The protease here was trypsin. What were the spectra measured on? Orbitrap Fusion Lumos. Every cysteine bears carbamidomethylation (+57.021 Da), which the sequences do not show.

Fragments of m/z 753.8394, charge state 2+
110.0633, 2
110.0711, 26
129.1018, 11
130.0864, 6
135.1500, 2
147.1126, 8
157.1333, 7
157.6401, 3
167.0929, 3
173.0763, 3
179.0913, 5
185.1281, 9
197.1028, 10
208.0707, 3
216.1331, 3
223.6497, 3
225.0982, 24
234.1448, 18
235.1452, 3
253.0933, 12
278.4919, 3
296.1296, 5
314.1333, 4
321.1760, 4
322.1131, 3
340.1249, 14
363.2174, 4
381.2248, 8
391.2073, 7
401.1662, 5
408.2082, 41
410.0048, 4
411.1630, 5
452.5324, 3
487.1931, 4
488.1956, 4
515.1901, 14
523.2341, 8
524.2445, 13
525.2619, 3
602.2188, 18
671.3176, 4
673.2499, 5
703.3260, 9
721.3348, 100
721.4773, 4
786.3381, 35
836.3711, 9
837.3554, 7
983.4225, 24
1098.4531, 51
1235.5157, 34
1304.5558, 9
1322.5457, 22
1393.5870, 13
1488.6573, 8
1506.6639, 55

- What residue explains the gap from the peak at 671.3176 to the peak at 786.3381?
  Difference 115.0205, in line with aspartate (D) (residue mass 115.0269).

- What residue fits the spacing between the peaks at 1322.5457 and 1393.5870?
  Delta = 71.0413; match: alanine (A) (residue mass 71.0371).

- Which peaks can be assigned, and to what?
  147.1126 → y1
234.1448 → y2
321.1760 → y3
408.2082 → y4
523.2341 → y5
721.3348 → y7
983.4225 → y9
1098.4531 → y10
1235.5157 → y11
1322.5457 → y12
1393.5870 → y13
185.1281 → b2
524.2445 → b5
671.3176 → b6
786.3381 → b7
129.1018 → y1-H2O
130.0864 → y1-NH3
216.1331 → y2-H2O
703.3260 → y7-H2O
391.2073 → b4-H2O
157.1333 → a2
1506.6639 → precursor
197.1028 → internal-SH-CO
225.0982 → internal-SH
253.0933 → internal-HD
314.1333 → internal-DPT
322.1131 → internal-SHD-H2O
340.1249 → internal-SHD
401.1662 → internal-PTDS
411.1630 → internal-ASHD
487.1931 → internal-SHDF
488.1956 → internal-PTDSS
515.1901 → internal-HDFD
110.0711 → imm(H)

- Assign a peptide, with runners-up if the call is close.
  IASHDFDPTDSSSK
Conf.: almost certain

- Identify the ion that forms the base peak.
  mz=721.3348; ion=y7; description=the last 7 residues (PTDSSSK), charge 1+